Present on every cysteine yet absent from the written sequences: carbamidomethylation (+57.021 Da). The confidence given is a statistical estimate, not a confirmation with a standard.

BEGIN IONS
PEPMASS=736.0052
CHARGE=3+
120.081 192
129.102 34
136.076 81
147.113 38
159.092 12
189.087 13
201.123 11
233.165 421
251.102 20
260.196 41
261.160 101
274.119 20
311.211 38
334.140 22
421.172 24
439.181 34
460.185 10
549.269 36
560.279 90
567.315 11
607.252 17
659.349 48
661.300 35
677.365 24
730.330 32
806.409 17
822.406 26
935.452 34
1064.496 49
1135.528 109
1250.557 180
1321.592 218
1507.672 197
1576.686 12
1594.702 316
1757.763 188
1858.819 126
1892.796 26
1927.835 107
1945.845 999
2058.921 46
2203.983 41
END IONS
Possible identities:
- FISTYSWADAEEEKCELK (confidence 99%)
Mods: only the fixed ones
Calculated mass: 2204.9936 Da
Cleavages seen: 16 of 17
Source protein: Inositol 1,4,5-triphosphate receptor associated 2 (IRAG2, Q12912)
Location: 422-439
Protein's organism: Homo sapiens
Order taken from the database: C15-E16
Assigned peaks: 120.081 imm F, 129.102 y1-H2O, 136.076 imm Y, 147.113 y1, 159.092 imm W, 189.087 int(ST), 201.123 int(IS), 233.165 a2, 251.102 int(YS), 260.196 y2, 261.160 b2, 274.119 int(SW), 439.181 int(STYS), 460.185 int(SWAD), 549.269 y4, 659.349 y5-H2O, 661.300 y11^2+, 677.365 y5, 730.330 precursor-NH3^3+, 806.409 y6, 935.452 y7, 1064.496 y8, 1135.528 y9, 1250.557 y10, 1321.592 y11, 1507.672 y12, 1576.686 y13-H2O, 1594.702 y13, 1757.763 y14, 1858.819 y15, 1927.835 y16-H2O, 1945.845 y16, 2058.921 y17

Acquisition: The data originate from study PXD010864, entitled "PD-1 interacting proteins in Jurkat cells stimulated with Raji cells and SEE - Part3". Material from Homo sapiens was analysed. Sample details: strain: Jurkat T cells with Raji B cells; material: cell lysate; extract: Strep-Tactin affinity purification of PD-1 complexes. The proteins underwent trypsin digestion. These spectra were measured on Orbitrap Fusion Lumos. The peak lists were processed by MaxQuant, which moves fragments of known charge to their 1+ m/z.